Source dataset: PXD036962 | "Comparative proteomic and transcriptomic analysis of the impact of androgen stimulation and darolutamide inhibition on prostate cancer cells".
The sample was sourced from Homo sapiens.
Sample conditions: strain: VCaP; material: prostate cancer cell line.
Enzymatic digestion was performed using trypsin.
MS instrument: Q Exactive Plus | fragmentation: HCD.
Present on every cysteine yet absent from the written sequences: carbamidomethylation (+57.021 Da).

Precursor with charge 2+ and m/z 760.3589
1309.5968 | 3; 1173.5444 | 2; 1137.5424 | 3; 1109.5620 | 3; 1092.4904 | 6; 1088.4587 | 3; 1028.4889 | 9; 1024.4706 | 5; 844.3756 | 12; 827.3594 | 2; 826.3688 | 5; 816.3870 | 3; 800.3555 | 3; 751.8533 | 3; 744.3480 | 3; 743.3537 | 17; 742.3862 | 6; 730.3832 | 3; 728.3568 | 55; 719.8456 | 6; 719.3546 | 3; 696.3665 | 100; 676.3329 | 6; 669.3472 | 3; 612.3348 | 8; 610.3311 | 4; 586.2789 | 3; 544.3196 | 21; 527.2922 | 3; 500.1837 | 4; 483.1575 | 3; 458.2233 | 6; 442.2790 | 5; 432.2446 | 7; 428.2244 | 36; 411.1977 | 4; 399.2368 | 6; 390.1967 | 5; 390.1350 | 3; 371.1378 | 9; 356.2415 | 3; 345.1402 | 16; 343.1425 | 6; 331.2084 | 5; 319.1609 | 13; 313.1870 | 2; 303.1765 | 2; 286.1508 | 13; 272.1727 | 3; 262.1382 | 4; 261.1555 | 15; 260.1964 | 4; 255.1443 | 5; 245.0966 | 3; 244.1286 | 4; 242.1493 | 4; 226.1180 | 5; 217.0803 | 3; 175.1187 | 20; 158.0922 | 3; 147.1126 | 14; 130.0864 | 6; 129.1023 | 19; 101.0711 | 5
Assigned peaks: y1-H2O (129.1023) | y1-NH3 (130.0864) | y1 (147.1126) | y2-H2O (244.1286) | y2 (262.1382) | y3 (319.1609) | b4-NH3 (411.1977) | b4 (428.2244) | y4 (432.2446) | y6-CH4SO (612.3348) | y6 (676.3329) | p-CH4SO++ (728.3568) | a8 (816.3870) | b8-H2O (826.3688) | b8-NH3 (827.3594) | b8 (844.3756) | b10-CH4SO (1024.4706) | y10-CH4SO (1028.4889) | b10 (1088.4587) | y10 (1092.4904) | b13-CH4SO (1309.5968)
Plausible peptides:
  RVGN(deam)GEETPM(ox)IGDK (confidence 90%)
Modified residues: deamidation on N4 and oxidation on M10 | Calculated mass: 1518.6984 Da | Intensity explained: 40% | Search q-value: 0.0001